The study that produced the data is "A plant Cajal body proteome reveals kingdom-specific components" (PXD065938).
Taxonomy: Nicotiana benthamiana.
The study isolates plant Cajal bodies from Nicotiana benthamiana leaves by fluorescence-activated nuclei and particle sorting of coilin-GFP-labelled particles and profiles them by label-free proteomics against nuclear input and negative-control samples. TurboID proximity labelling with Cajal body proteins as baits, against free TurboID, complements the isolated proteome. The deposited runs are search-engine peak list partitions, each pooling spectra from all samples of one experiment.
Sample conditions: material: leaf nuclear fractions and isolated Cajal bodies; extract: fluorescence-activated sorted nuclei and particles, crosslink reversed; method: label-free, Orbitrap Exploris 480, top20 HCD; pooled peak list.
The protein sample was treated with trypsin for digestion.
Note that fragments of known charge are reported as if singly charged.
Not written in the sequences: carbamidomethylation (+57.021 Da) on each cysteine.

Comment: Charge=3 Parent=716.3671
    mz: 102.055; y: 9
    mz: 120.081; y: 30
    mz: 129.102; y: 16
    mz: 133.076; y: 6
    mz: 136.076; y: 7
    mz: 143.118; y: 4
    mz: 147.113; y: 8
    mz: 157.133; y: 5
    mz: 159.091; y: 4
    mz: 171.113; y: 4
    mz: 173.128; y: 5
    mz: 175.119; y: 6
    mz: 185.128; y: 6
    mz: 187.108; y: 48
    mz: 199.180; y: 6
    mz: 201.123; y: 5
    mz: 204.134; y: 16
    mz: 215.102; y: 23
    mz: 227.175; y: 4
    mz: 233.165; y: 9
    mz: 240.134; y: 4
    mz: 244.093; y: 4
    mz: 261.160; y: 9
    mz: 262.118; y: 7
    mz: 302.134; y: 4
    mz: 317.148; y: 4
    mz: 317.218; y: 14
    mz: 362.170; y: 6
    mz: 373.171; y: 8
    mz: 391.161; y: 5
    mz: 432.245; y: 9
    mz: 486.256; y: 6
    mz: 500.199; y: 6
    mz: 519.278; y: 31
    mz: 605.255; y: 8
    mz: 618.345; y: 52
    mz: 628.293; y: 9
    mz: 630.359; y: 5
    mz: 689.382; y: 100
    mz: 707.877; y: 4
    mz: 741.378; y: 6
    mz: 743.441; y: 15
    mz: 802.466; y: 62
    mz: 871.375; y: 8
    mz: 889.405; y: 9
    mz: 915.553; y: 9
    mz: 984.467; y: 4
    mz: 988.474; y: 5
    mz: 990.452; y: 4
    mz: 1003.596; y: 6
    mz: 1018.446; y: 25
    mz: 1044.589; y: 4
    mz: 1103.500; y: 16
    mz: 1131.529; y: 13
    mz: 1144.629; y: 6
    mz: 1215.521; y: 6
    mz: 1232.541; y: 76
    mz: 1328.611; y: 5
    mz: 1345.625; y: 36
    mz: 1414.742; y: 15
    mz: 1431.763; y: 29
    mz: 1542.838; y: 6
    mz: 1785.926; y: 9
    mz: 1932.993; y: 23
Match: DVFNEKPSADELLAVSDIGK (confidence 99%)
Elemental formula: C94H151N23O34; Error: +0.0 ppm; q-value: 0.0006; Measured neutral mass: 2146.079 Da
Peak labels: imm. E at 102.055, imm. F at 120.081, y1-H2O at 129.102, AV-CO internal at 143.118, y1 at 147.113, LA-CO internal at 157.133, AV internal at 171.113, LA internal at 185.128, a2 at 187.108, LL-CO internal at 199.180, y2 at 204.134, b2 at 215.102, LL internal at 227.175, NE internal at 244.093, FN internal at 262.118, VSD internal at 302.134, y3 at 317.218, b3 at 362.170, AVSD internal at 373.171, FNE internal at 391.161, y4 at 432.245, PSADE internal at 500.199, y5 at 519.278, b5 at 605.255, y6 at 618.345, y7 at 689.382, y14++ at 707.877, y8 at 802.466, y9 at 915.553, b9 at 988.474, y10 at 1044.589, b10 at 1103.500, b11-NH3 at 1215.521, b11 at 1232.541, b12-NH3 at 1328.611, b12 at 1345.625, y14 at 1414.742, y15 at 1542.838, y17 at 1785.926, y18 at 1932.993